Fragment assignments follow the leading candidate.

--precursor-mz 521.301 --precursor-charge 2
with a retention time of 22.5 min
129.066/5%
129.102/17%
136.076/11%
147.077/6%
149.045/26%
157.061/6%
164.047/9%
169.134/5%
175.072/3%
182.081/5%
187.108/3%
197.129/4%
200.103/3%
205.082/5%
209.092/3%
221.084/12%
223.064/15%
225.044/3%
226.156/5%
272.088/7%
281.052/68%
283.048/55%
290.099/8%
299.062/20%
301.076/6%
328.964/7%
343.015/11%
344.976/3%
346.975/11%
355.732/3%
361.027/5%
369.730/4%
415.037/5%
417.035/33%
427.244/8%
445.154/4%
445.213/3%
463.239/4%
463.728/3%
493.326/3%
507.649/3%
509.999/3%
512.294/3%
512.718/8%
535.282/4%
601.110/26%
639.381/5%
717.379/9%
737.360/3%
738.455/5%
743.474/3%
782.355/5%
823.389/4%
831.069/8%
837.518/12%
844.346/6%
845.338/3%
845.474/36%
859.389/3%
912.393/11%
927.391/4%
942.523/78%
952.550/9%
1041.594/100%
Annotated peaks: 1041.59 is parent; 942.52 is y_9; 845.47 is y_8; 837.52 is b_8; 717.38 is y_7; 952.55 is b_9; 205.08 is y_2; 738.46 is b_7; 169.13 is a_2; 639.38 is b_6; 369.73 is b_7^2; 197.13 is b_2; 512.29 is parent-18^2
Matches: {"VPKEGKVVDA": "99%"}
PTMs: none; Formula: C46H80N12O15; Monoisotopic mass: 1040.5866 Da; Explained intensity: 36%; From protein: Histone-binding protein RBBP4 (RBBP4, Q09028); Species: Homo sapiens; Precursor neutral mass: 1040.587 Da; Order not fixed by the main ion series: E4-K6

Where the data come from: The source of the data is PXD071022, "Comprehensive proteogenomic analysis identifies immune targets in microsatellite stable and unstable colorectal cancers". The sample under study is from Homo sapiens. The sample: material: primary tumor tissue (large intestine); clinical group: mucinous adenocarcinoma; extract: HLA class I peptides (W6/32 immunoprecipitation). Digestion enzyme: none used. The instrument in this experiment was Orbitrap Ascend.